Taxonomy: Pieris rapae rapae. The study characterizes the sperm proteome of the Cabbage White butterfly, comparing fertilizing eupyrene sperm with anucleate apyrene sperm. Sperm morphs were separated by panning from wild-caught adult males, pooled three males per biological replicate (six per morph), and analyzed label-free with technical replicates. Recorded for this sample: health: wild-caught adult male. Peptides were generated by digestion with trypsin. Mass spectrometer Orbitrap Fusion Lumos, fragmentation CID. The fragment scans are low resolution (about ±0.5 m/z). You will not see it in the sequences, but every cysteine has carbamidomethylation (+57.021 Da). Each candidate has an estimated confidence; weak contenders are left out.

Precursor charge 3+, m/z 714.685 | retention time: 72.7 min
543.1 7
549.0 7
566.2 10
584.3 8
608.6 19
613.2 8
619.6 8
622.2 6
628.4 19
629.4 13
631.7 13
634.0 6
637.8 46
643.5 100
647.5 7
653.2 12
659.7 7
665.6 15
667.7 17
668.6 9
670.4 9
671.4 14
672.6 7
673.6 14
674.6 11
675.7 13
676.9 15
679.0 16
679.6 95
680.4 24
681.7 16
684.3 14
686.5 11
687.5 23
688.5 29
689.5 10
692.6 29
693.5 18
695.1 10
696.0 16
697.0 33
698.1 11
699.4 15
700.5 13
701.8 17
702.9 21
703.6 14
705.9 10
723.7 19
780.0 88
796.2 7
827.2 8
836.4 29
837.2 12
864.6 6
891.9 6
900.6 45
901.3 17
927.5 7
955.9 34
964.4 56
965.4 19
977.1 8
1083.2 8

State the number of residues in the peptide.
Its length is 19 residues.

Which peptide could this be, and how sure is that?
TLQQIIDDLHSSNSESAQR (0.99)

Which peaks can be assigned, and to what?
643.5  y17(3+)
780.0  y14(2+)
964.4  y17(2+)
900.6  y16(2+)
836.4  y15(2+)
608.6  y11(2+)
723.7  y13(2+)
584.3  b5
927.5  b8